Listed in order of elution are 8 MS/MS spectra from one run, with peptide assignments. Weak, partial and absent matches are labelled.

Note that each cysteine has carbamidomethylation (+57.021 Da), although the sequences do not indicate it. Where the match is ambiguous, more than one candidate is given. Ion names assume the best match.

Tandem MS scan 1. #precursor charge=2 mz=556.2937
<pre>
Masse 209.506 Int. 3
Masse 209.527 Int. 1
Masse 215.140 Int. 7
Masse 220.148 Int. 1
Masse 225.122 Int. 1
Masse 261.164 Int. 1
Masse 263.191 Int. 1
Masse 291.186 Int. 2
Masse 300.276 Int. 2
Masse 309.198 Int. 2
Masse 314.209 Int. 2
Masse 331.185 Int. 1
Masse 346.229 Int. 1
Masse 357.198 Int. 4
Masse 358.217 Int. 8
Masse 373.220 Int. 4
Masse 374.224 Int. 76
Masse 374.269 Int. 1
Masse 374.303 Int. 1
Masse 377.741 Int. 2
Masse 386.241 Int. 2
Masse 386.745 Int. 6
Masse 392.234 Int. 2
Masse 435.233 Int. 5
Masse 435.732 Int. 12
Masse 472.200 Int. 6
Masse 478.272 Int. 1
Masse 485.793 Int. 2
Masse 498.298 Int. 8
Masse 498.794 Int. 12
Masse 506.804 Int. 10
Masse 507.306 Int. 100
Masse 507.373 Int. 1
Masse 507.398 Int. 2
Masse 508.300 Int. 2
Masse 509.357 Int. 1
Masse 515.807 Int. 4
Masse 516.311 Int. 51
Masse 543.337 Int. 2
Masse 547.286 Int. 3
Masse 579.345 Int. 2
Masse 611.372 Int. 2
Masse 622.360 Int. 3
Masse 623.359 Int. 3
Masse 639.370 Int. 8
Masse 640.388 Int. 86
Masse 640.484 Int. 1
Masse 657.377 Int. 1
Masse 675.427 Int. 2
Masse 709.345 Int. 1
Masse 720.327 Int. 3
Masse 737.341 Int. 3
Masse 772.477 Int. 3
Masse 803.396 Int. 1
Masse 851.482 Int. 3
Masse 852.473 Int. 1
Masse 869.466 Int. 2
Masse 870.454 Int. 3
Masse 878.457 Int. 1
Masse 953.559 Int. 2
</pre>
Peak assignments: 220.148 = b2; 261.164 = y2-NH3; 263.191 = a3; 291.186 = b3; 358.217 = y3-NH3; 374.224 = b4-H3PO4; 472.200 = b4; 507.306 = parent-H3PO4++; 543.337 = y5; 547.286 = parent-H2O++; 623.359 = y6-NH3; 639.370 = b7-H3PO4; 640.388 = y6; 709.345 = a7; 720.327 = b7-NH3; 737.341 = b7; 803.396 = y7-H2O; 851.482 = y9-H3PO4
Match: R[+6.0201]GAT[+79.9663]PPAPPR[+6.0201], probability 0.99
Calculated mass: 1110.5738 Da
Protein's organism: Homo sapiens

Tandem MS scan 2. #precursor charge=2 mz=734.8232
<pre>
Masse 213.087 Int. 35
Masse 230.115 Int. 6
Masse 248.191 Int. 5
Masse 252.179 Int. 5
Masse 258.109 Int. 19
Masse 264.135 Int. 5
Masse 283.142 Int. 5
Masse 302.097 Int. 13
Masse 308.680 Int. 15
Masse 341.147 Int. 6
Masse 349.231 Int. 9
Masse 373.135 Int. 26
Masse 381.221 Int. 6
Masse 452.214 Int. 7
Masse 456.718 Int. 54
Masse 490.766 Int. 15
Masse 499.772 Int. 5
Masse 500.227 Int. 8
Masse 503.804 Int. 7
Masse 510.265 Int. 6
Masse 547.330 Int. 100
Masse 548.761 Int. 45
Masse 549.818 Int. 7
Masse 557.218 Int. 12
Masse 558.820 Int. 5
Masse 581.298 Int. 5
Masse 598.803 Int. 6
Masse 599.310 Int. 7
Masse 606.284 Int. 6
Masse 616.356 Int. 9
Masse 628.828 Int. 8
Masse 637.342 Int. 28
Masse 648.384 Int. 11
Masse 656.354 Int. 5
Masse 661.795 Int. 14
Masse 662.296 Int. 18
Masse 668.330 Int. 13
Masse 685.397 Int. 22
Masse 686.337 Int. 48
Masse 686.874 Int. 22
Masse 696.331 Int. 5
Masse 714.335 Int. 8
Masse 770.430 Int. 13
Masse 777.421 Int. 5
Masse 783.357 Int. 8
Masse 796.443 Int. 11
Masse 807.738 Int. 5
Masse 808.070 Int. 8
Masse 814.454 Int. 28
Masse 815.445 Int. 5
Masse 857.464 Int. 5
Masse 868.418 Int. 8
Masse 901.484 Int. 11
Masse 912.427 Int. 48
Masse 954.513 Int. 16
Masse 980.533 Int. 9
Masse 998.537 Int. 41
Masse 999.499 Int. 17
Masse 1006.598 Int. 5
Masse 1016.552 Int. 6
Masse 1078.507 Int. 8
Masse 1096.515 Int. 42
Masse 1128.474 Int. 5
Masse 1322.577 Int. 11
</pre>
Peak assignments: 213.087 = internal DP; 230.115 = a3; 252.179 = y2; 258.109 = b3; 302.097 = internal DAD; 373.135 = b4; 456.718 = y8++; 499.772 = y10-H3PO4++; 500.227 = y9++; 547.330 = y5; 548.761 = y10++; 557.218 = b6; 606.284 = y11++; 616.356 = y6-H3PO4; 714.335 = y6; 814.454 = y8-H3PO4; 901.484 = y9-H3PO4; 912.427 = y8; 998.537 = y10-H3PO4; 1078.507 = y10-H2O; 1096.515 = y10
Match: ADADPSPTS[+79.9663]PPTAR[+6.0201], probability 0.98
Calculated mass: 1467.6338 Da
Protein's organism: Homo sapiens

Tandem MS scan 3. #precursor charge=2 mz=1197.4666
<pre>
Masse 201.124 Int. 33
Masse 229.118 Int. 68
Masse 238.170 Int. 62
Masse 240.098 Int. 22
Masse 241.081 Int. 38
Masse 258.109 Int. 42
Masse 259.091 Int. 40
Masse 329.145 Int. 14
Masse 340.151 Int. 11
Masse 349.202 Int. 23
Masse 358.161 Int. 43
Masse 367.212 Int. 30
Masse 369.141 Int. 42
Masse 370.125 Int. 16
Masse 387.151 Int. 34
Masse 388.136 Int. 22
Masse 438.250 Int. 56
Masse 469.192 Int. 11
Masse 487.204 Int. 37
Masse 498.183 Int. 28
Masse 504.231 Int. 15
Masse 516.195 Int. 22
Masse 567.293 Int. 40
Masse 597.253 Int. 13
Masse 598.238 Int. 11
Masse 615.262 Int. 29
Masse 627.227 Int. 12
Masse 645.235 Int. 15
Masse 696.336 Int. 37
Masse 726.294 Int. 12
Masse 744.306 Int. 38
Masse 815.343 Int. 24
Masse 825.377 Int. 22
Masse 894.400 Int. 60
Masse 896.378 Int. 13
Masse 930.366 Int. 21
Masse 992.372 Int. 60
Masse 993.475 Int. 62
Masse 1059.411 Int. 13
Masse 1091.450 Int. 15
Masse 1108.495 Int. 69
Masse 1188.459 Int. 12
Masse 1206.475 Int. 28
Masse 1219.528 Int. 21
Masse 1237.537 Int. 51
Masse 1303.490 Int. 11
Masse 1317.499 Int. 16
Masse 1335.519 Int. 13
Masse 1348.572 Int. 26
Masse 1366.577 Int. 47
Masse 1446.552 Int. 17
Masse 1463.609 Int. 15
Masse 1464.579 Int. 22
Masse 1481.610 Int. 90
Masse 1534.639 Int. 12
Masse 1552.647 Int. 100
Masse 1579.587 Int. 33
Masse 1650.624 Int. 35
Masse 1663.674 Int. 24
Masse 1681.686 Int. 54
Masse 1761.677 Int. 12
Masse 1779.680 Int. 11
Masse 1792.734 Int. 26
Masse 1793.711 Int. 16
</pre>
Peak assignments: 201.124 = a2; 229.118 = b2; 238.170 = y2; 240.098 = internal EQ-H2O; 241.081 = internal EE-H2O; 258.109 = internal EQ; 259.091 = internal EE; 329.145 = internal QEA; 340.151 = b3-H2O; 349.202 = y3-H2O; 358.161 = b3; 367.212 = y3; 369.141 = internal EEQ-H2O; 370.125 = internal EEE-H2O; 387.151 = internal EEQ; 388.136 = internal EEE; 438.250 = y4; 469.192 = b4-H2O; 487.204 = b4; 516.195 = internal EEEQ; 567.293 = y5; 597.253 = b5-H2O; 598.238 = b5-NH3; 615.262 = b5; 696.336 = y6; 726.294 = b6-H2O; 744.306 = b6; 815.343 = b7; 825.377 = y7; 894.400 = y8-H3PO4; 930.366 = b8; 992.372 = y8; 993.475 = y9-H3PO4; 1059.411 = b9; 1091.450 = y9; 1108.495 = y10-H3PO4; 1188.459 = b10; 1206.475 = y10; 1237.537 = y11-H3PO4; 1303.490 = b11; 1317.499 = y11-H2O; 1335.519 = y11; 1366.577 = y12-H3PO4; 1446.552 = y12-H2O; 1481.610 = y13-H3PO4; 1552.647 = y14-H3PO4; 1579.587 = y13; 1650.624 = y14; 1681.686 = y15-H3PO4; 1779.680 = y15
Match: VEEEQEADEEDVS[+79.9663]EEEAESK[+4.0251], probability 0.99
Calculated mass: 2392.9105 Da
Protein's organism: Homo sapiens

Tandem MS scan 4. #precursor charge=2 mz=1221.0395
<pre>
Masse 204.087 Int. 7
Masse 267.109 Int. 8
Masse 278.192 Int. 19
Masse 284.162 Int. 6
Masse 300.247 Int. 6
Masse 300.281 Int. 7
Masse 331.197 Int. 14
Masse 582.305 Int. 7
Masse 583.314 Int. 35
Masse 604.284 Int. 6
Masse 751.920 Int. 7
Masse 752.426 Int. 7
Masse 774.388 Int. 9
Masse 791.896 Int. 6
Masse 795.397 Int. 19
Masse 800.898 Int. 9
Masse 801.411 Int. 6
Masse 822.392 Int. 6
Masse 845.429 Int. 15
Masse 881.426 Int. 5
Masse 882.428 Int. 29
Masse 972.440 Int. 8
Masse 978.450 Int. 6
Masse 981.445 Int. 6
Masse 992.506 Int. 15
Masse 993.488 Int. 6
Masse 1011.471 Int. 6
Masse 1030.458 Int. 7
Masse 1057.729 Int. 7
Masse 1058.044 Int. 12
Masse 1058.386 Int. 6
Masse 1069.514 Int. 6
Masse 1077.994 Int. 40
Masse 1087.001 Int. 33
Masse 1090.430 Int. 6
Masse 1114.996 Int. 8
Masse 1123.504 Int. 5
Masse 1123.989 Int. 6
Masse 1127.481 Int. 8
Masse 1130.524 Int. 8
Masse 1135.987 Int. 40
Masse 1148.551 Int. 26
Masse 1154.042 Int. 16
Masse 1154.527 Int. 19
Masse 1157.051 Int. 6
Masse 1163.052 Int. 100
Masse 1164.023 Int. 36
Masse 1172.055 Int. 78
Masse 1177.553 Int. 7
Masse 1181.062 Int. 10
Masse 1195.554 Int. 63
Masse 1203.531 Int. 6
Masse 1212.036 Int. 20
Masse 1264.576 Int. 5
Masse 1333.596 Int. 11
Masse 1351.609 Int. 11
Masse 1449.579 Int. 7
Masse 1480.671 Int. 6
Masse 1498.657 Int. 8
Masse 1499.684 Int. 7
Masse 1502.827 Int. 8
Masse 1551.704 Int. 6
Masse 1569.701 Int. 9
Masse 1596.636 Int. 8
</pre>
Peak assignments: 583.314 = y5; 604.284 = internal PNGPTH; 774.388 = b8; 795.397 = y7; 845.429 = b9; 882.428 = y8; 981.445 = y19-H3PO4++; 992.506 = b10; 1011.471 = y9; 1087.001 = y21-H3PO4++; 1127.481 = y21-NH3++; 1135.987 = y21++; 1148.551 = b12-H3PO4; 1172.055 = parent-H3PO4++; 1177.553 = y11-H2O; 1195.554 = y11; 1212.036 = parent-H2O++; 1264.576 = y12-H3PO4; 1351.609 = y13-H3PO4; 1449.579 = y13; 1498.657 = y14-H3PO4; 1569.701 = y15-H3PO4; 1596.636 = y14
Match: GLPNGPTHAFSS[+79.9663]PSESPDSTVDR[+6.0201], probability 0.95
Calculated mass: 2440.0639 Da
Protein's organism: Homo sapiens

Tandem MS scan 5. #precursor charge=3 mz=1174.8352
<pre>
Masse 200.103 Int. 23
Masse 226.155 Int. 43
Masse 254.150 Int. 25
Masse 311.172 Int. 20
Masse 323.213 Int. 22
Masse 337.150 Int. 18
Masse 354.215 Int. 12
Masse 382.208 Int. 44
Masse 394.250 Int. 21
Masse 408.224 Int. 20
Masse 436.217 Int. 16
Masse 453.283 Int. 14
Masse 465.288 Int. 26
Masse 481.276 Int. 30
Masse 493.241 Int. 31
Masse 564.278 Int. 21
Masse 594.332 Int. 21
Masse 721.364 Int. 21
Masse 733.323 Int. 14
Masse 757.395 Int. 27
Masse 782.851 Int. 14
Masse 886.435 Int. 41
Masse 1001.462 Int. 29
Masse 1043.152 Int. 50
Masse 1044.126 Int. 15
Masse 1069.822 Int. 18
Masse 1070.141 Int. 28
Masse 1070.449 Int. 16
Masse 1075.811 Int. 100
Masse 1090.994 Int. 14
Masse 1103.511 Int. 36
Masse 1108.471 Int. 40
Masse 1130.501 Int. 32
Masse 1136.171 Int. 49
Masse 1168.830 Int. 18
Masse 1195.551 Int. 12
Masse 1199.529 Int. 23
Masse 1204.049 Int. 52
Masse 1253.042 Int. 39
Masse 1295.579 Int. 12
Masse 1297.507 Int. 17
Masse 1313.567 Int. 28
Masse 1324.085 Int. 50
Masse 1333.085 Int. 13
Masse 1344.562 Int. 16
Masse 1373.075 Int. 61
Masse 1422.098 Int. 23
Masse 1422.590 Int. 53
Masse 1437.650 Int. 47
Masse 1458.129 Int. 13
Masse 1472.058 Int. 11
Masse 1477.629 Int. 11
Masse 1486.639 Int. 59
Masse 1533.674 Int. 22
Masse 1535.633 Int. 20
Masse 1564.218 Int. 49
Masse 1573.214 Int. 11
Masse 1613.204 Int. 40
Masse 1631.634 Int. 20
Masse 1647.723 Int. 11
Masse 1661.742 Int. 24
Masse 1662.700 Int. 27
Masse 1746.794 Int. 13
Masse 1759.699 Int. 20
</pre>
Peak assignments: 200.103 = b2; 254.150 = internal PGV; 311.172 = internal PGVG; 323.213 = y3; 337.150 = b4-NH3; 382.208 = internal PGVGA; 394.250 = y4; 436.217 = b5-NH3; 465.288 = y5; 481.276 = internal PGVGAV; 493.241 = b6-NH3; 564.278 = b7-NH3; 594.332 = y6; 757.395 = y7; 886.435 = y8; 1001.462 = y9; 1090.994 = y20-H3PO4++; 1108.471 = y32+++; 1130.501 = y10; 1168.830 = parent-H2O+++; 1199.529 = y11-H3PO4; 1204.049 = y22-H3PO4++; 1253.042 = y22++; 1297.507 = y11; 1313.567 = y12-H3PO4; 1344.562 = y25-H3PO4++; 1373.075 = y26-H3PO4++; 1458.129 = y28-H3PO4++; 1486.639 = y29-H3PO4++; 1535.633 = y29++; 1613.204 = y32-H3PO4++; 1631.634 = y14; 1647.723 = b17-NH3; 1746.794 = b18-NH3; 1759.699 = y16
Match: QAPGVGAVGGGS[+79.9663]PER[+6.0201]EEVGAGYNS[+79.9663]EDEYEAAAAR[+6.0201], probability 0.99
Calculated mass: 3521.4812 Da
Protein's organism: Homo sapiens

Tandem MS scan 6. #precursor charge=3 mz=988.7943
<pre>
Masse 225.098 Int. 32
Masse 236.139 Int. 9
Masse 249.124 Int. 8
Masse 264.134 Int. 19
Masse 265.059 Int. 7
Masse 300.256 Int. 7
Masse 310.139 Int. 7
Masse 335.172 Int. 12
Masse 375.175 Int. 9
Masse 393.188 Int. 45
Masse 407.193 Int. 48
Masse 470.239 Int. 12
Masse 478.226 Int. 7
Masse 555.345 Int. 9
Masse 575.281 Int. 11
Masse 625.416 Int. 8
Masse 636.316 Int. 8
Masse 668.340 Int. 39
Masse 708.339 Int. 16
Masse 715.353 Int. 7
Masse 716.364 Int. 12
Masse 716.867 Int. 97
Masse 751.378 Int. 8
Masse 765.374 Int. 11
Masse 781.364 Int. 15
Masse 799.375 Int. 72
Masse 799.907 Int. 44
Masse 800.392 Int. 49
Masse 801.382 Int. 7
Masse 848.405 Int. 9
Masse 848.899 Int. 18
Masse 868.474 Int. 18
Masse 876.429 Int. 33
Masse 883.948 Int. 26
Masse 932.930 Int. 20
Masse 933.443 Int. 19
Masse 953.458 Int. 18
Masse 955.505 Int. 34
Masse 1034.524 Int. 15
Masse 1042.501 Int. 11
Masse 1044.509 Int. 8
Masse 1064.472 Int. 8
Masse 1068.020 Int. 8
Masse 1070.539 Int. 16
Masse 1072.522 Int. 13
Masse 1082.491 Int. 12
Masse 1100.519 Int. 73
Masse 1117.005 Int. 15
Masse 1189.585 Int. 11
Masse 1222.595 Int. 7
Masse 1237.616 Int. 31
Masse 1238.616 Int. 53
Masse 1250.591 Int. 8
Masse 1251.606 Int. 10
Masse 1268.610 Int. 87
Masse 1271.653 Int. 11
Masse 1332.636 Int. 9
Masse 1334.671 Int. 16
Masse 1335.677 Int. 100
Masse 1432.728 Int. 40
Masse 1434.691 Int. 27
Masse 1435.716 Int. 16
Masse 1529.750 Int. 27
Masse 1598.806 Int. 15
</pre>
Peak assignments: 225.098 = b2; 265.059 = internal PS[+79.9663]; 310.139 = internal PPD; 375.175 = b4-H2O; 393.188 = b4; 407.193 = internal PPPD; 470.239 = internal PGFPA; 555.345 = y5; 575.281 = internal PAPPPD; 668.340 = y13++; 716.867 = y14++; 751.378 = y15-H3PO4++; 781.364 = b8-H2O; 799.375 = b8; 799.907 = y16-H3PO4++; 848.899 = y16++; 868.474 = y8; 883.948 = y18-H3PO4++; 953.458 = b10; 955.505 = y9; 1034.524 = y21-H3PO4++; 1070.539 = y10; 1072.522 = a11; 1100.519 = b11; 1237.616 = y25-H3PO4++; 1238.616 = y12; 1250.591 = b13-H2O; 1268.610 = b13; 1335.677 = y13; 1432.728 = y14; 1434.691 = b15-H3PO4; 1598.806 = y16-H3PO4
Match: HSPAPPPDPGFPAPS[+79.9663]PPPADSPSEGFSLK[+4.0251], probability 0.99
Calculated mass: 2963.3681 Da
Protein's organism: Homo sapiens

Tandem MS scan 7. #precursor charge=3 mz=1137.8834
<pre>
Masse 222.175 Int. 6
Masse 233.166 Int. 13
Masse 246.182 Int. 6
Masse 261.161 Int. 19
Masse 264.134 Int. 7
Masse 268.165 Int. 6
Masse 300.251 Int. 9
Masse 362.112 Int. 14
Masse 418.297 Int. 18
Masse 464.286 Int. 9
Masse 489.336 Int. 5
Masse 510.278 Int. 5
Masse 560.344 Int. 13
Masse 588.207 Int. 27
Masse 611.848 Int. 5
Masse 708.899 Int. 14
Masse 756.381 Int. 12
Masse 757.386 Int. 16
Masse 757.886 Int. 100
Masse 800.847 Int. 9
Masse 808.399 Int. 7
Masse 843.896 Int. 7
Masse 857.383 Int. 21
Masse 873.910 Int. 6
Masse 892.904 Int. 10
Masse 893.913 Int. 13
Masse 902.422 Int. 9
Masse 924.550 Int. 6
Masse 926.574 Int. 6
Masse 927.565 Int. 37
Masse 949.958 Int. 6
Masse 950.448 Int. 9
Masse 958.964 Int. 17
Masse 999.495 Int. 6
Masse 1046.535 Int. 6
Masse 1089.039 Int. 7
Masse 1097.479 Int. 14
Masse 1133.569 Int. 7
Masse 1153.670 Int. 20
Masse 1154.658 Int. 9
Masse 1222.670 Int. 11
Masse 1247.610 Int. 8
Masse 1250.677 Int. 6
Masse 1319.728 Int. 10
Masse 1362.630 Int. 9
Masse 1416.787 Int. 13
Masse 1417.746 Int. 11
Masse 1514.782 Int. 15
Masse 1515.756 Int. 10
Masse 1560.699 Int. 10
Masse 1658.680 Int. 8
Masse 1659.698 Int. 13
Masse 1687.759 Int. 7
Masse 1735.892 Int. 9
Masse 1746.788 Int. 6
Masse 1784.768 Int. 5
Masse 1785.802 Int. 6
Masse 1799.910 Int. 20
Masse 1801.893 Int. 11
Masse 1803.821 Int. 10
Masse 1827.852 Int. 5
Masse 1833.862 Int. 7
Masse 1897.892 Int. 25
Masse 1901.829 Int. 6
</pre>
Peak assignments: 222.175 = y2; 268.165 = internal APV; 362.112 = internal PPS[+79.9663]; 418.297 = y4; 464.286 = y9++; 489.336 = y5; 510.278 = internal PPMLA; 588.207 = internal PPS[+79.9663]PE; 611.848 = y12-H3PO4++; 708.899 = y14-H3PO4++; 757.886 = y14++; 808.399 = b15-H3PO4++; 857.383 = b15++; 927.565 = y9; 1153.670 = y11; 1319.728 = y13-H3PO4; 1416.787 = y14-H3PO4; 1799.910 = b17-H3PO4; 1897.892 = b17
Match: IPPM[+15.9949]LS[+79.9663]PVHVQDSTDLAPPS[+79.9663]PEPPMLAPVAK[+4.0251], probability 0.80; IPPM[+15.9949]LSPVHVQDS[+79.9663]TDLAPPS[+79.9663]PEPPMLAPVAK[+4.0251], probability 0.05
The peaks do not settle the modification site.
Protein's organism: Homo sapiens

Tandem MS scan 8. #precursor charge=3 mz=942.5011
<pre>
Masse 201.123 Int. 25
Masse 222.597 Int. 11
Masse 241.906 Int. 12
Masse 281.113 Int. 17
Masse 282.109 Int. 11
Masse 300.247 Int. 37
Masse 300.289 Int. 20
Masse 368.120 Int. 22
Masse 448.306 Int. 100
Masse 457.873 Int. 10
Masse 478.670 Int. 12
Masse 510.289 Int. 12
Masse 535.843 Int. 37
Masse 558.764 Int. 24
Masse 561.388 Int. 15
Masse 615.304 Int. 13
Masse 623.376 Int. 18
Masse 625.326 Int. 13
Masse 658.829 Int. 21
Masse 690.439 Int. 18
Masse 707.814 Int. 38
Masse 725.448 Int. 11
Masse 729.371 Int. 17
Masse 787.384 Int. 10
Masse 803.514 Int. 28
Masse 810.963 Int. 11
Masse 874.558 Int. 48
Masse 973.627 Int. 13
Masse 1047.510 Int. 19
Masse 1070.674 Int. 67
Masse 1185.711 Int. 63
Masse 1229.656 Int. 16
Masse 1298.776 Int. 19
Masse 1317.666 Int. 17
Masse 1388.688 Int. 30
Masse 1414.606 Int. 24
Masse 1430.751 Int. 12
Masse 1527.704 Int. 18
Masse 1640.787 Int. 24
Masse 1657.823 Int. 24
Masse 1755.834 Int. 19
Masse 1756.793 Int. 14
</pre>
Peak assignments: 201.123 = b2; 368.120 = b3; 448.306 = y4; 510.289 = internal PVALE; 535.843 = y10++; 561.388 = y5; 623.376 = internal PVALEI; 658.829 = b12-H3PO4++; 690.439 = y6; 707.814 = b12++; 803.514 = y7; 874.558 = y8; 973.627 = y9; 1070.674 = y10; 1185.711 = y11; 1298.776 = y12; 1414.606 = b12; 1527.704 = b13; 1640.787 = b14; 1657.823 = b15-H3PO4; 1755.834 = b15
Match: SLS[+79.9663]PDEER[+6.0201]LVSDIIDPVALEIPLSK[+4.0251], probability 0.95
Calculated mass: 2824.4756 Da
Protein's organism: Homo sapiens

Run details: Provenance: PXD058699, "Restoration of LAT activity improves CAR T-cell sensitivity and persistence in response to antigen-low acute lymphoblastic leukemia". Source species: Homo sapiens. Recorded for this sample: strain: Jurkat (CD22BBz CAR clone) co-incubated with NALM6; material: cells; time: 15 min co-incubation; extract: phosphopeptides (TiO2 and Fe-NTA enrichment); fraction: high pH fraction 5. Proteolysis: trypsin. The measurements used Q Exactive HF-X as the mass spectrometer and HCD for fragmentation.